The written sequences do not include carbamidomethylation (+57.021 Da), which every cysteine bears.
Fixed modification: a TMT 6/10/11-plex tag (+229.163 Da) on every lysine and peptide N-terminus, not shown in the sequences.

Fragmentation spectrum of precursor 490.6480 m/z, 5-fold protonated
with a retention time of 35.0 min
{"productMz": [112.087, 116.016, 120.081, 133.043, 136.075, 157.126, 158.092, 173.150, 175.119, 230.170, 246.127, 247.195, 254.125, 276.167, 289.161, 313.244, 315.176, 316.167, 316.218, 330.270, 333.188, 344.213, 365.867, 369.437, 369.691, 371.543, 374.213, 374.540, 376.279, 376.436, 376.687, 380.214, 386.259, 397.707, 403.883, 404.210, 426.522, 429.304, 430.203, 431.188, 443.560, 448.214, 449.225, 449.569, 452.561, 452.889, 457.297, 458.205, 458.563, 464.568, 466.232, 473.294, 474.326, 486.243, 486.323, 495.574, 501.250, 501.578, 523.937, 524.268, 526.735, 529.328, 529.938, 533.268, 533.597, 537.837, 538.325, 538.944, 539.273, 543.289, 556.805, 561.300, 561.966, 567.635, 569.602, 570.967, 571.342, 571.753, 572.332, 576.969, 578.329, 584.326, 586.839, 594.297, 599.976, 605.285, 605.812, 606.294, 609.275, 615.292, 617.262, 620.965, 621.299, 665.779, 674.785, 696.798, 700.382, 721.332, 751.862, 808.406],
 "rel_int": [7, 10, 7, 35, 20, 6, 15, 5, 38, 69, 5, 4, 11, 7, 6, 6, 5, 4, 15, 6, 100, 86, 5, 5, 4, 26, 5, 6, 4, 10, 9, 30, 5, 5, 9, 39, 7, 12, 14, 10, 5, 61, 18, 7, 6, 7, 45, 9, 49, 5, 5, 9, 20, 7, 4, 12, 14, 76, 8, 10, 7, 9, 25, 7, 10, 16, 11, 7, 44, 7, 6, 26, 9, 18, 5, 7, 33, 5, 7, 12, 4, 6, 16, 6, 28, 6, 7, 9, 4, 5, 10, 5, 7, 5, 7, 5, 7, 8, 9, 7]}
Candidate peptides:
1. NLNEKDYELLCLDGTR with a calcium ion in place of two protons (+37.947 Da); the site is not settled - highly likely
Fragment assignments:
ion	m/z
y1	175.119
y2	276.167
y3	333.188
y4	448.214
y5	561.300
y6	721.332
y11(2+)	696.798
b1	344.213
b2	457.297
b3	571.342
b4	700.382
b5(2+)	529.328
b6(2+)	586.839
b8(2+)	751.862
b9(2+)	808.406
y1-NH3	158.092
y3-H2O	315.176
y3-NH3	316.167
y4-H2O	430.203
y4-NH3	431.188
y5-H2O	543.289
b6-NH3(2+)	578.329
a1	316.218
a2	429.304
immonium R-NH3	112.087
immonium C(cam)	133.043
immonium Y	136.075
intact tag	230.170

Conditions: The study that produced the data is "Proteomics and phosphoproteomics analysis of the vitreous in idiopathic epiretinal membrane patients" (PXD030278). Sample species: Homo sapiens. Experimental condition: material: vitreous humor. For digestion, trypsin was used. Mass spectrometer: Orbitrap Exploris 480. Fragmentation method: HCD.